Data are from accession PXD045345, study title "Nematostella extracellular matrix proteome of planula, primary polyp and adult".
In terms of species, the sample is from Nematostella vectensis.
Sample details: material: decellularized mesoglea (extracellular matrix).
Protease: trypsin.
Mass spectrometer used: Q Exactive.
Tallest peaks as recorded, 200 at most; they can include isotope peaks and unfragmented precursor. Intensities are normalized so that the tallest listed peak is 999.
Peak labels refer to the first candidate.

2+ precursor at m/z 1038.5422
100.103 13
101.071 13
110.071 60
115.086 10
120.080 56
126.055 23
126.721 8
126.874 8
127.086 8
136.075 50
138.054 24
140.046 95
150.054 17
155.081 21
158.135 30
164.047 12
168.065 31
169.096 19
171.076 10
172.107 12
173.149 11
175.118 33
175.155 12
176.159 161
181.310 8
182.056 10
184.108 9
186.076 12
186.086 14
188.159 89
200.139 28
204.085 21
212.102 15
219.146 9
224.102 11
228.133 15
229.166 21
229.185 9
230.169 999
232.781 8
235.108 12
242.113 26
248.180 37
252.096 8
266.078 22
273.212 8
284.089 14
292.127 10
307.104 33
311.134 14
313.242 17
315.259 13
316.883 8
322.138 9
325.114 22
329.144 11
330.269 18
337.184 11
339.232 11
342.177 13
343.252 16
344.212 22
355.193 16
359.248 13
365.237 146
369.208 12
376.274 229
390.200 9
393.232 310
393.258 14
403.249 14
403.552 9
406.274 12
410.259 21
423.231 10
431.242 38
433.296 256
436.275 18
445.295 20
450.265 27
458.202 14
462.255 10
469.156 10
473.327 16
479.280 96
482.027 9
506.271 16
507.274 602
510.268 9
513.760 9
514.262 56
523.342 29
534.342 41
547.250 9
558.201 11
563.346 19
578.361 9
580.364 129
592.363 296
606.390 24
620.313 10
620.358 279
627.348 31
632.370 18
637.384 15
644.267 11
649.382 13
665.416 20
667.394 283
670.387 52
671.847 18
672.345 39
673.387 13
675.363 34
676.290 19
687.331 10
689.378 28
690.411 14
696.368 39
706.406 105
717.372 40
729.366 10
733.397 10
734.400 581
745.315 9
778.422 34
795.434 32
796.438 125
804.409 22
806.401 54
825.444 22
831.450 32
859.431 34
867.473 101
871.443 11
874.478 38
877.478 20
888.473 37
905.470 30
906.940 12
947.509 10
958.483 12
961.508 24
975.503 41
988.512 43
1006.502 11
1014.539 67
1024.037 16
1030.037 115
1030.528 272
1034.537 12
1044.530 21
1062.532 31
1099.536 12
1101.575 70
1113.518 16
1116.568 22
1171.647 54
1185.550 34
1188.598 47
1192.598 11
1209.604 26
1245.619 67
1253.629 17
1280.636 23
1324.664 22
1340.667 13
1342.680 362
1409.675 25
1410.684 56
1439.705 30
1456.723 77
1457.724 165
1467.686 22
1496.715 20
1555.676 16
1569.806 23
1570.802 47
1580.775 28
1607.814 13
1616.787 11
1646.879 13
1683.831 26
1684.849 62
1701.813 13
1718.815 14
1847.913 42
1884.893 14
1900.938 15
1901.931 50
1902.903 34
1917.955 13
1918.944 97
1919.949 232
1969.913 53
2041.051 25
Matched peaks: 376.27 y1, 433.30 y2, 580.36 y3, 667.39 y4, 796.44 y5, 867.47 y6, 1014.54 y7, 1101.58 y8, 1188.60 y9, 1245.62 y10, 1342.68 y11, 671.85 y11(2+), 1456.72 y12, 1569.81 y13, 1683.83 y14, 393.23 b1, 507.27 b2, 620.36 b3, 734.40 b4, 831.45 b5, 888.47 b6, 975.50 b7, 1062.53 b8, 1209.60 b9, 1280.64 b10, 1409.68 b11, 1496.72 b12, 359.25 y1-17, 649.38 y4-18, 778.42 y5-18, 1324.66 y11-18, 1439.71 y12-17, 717.37 b4-17, 871.44 b6-17, 958.48 b7-17, 1044.53 b8-18, 365.24 a1, 479.28 a2, 592.36 a3, 706.41 a4, 947.51 a7, 1034.54 a8, 127.09 internal-PG-28, 155.08 internal-PG, 184.11 internal-NP-28, 200.14 internal-NI-28, 212.10 internal-NP, 224.10 internal-PGS-18, 228.13 internal-NI, 235.11 internal-SF, 242.11 internal-PGS, 292.13 internal-SFG, 322.14 internal-SSF, 329.14 internal-PGSS, 342.18 internal-NIN, 547.25 internal-PGSSFA, 120.08 Imm-F, 136.08 Imm-Y, 230.17 whole tag
Assignment: (tmt)-YNINPGSSFAESFGK(tmt) (99%)
Elemental formula: C89[13C]8H144N20[15N]2O28 | Calculated mass: 2075.0730 Da | Intensity explained: 61% | Cleavages seen: 14 of 14 | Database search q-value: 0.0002 | Protein: Glucuronosyltransferase (NEMVEDRAFT_v1g111143, A7SAP9) | Location: 94-108 | Protein's organism: Nematostella vectensis | Observed mass: 2075.070 Da | Order not fixed by the main ion series: none